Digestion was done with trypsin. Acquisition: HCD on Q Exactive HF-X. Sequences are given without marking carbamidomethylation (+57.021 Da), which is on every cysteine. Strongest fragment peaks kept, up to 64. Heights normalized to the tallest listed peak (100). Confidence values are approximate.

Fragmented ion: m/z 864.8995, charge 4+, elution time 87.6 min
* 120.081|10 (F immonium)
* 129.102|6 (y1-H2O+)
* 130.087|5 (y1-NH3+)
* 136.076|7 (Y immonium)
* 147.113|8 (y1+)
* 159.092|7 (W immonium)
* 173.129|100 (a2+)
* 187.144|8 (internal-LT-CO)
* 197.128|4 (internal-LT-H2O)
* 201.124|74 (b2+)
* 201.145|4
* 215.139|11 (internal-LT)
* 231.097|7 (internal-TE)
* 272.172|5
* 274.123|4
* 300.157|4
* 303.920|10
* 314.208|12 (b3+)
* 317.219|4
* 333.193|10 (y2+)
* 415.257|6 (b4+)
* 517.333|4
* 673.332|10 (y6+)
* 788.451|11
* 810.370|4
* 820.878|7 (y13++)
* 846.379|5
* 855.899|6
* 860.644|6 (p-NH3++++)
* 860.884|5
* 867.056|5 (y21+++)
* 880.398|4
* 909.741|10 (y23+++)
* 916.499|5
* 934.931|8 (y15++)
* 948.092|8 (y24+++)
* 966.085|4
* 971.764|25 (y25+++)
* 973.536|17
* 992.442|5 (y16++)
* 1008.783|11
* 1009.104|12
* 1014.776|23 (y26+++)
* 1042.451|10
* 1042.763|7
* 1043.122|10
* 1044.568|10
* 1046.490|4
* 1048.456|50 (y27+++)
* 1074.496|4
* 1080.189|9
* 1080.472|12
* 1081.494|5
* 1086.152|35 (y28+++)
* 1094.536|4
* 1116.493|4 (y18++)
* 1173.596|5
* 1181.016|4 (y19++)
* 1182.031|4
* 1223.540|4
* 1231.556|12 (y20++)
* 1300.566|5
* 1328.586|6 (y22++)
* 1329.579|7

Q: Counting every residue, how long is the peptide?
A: Residues: 30.

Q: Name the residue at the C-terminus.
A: K, that is, lysine.

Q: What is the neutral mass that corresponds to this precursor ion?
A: Take the m/z, subtract 1.00728, multiply what remains by 4, and you get 3455.569 Da.

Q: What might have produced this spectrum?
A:
  SLLTEADAGHTEFTDEVYQNENRYPGGEWK, 99%
Apparently also in the isolation window: AHEPTYFTVDCTEAGQGDVSIGIK (3+), giving y3+ at 317.219; y5+ at 517.333; y8+ at 788.451; b7+ at 846.379; y10+ at 973.536; y11+ at 1044.568; b9+ at 1046.490